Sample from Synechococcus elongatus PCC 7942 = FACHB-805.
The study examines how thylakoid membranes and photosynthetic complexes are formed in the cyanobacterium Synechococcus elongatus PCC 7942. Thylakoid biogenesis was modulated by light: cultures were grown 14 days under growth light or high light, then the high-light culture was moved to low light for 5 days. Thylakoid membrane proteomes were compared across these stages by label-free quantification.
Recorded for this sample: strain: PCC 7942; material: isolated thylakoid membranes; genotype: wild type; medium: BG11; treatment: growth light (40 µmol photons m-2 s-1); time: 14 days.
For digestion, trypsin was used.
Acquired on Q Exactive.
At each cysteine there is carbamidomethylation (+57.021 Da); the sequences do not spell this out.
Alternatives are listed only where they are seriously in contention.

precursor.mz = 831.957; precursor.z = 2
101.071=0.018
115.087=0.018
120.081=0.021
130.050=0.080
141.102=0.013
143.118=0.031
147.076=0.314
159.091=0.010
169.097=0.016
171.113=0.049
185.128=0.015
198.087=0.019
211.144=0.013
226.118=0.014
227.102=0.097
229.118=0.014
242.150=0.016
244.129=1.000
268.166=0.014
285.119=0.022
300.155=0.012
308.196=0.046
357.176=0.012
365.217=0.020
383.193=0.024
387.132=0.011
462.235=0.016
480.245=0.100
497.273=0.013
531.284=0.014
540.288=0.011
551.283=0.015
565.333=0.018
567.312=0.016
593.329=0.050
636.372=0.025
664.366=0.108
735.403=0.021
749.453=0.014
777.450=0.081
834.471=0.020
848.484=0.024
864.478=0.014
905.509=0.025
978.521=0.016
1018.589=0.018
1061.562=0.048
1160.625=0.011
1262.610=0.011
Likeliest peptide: AVAPPLGDIAISNTVPQ
Posterior probability: 0.90
Modifications: none
Elemental formula: C74H123N19O24
Calculated mass: 1661.8988 Da
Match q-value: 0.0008
Precursor neutral mass: 1661.899 Da
Cleavage: one end was not made by the enzyme
Order not shown by the fragments: A1-V2, P4-I9, S12-V15
Annotated peaks:
101.071=0.018 = imm. Q
115.087=0.018 = none
120.081=0.021 = none
130.050=0.080 = y1-NH3
141.102=0.013 = int. AP-CO
143.118=0.031 = a2
147.076=0.314 = y1
159.091=0.010 = none
169.097=0.016 = int. AP
171.113=0.049 = b2
185.128=0.015 = int. IA
198.087=0.019 = none
211.144=0.013 = int. PL
226.118=0.014 = y2-H2O
227.102=0.097 = y2-NH3
229.118=0.014 = int. DI
242.150=0.016 = b3
244.129=1.000 = y2
268.166=0.014 = int. VAP
285.119=0.022 = none
300.155=0.012 = int. DIA
308.196=0.046 = int. PPL
357.176=0.012 = int. GDIA
365.217=0.020 = int. VAPP
383.193=0.024 = int. PLGD
387.132=0.011 = none
462.235=0.016 = none
480.245=0.100 = int. PPLGD
497.273=0.013 = none
531.284=0.014 = none
540.288=0.011 = none
551.283=0.015 = none
565.333=0.018 = none
567.312=0.016 = int. PLGDIA
593.329=0.050 = int. PPLGDI
636.372=0.025 = none
664.366=0.108 = none
735.403=0.021 = none
749.453=0.014 = none
777.450=0.081 = none
834.471=0.020 = b9
848.484=0.024 = none
864.478=0.014 = none
905.509=0.025 = b10
978.521=0.016 = none
1018.589=0.018 = b11
1061.562=0.048 = none
1160.625=0.011 = none
1262.610=0.011 = none